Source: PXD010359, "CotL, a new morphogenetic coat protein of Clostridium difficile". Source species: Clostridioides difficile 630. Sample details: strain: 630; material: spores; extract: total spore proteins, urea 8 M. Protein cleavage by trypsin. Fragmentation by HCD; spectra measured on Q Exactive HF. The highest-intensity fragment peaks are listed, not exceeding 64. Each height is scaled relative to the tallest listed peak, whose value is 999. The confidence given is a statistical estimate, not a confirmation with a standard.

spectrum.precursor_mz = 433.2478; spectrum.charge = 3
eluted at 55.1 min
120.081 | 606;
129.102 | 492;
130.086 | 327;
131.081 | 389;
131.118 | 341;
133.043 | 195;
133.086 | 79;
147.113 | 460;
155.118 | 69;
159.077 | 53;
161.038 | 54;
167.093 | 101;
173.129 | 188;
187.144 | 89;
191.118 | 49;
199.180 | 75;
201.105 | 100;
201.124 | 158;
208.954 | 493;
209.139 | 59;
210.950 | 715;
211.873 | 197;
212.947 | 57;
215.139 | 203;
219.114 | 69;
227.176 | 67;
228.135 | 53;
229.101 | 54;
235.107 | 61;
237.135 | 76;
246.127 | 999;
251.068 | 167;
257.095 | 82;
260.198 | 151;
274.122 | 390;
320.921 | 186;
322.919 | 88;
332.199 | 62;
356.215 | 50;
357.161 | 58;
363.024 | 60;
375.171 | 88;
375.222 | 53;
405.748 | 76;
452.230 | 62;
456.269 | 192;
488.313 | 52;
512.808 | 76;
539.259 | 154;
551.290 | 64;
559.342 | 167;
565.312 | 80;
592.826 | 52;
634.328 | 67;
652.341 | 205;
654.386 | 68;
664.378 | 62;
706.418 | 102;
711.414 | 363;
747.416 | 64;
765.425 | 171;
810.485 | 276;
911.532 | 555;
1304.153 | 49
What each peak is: y1 (147.113); y2 (260.198); y3++ (187.144); y5 (654.386); y6 (711.414); y6++ (356.215); y7 (810.485); y7++ (405.748); y8 (911.532); y8++ (456.269); y9++ (512.808); y10++ (592.826); b2 (274.122); y1-H2O (129.102); y1-NH3 (130.086); a2 (246.127); int. C(cam)IT-H2O (357.161); int. C(cam)IT (375.171); imm C(cam) (133.043)
Candidate sequences:
#1 IC(cam)ITVGH(cam)SILK (confidence 0.70)
#2 none of these (confidence 0.30)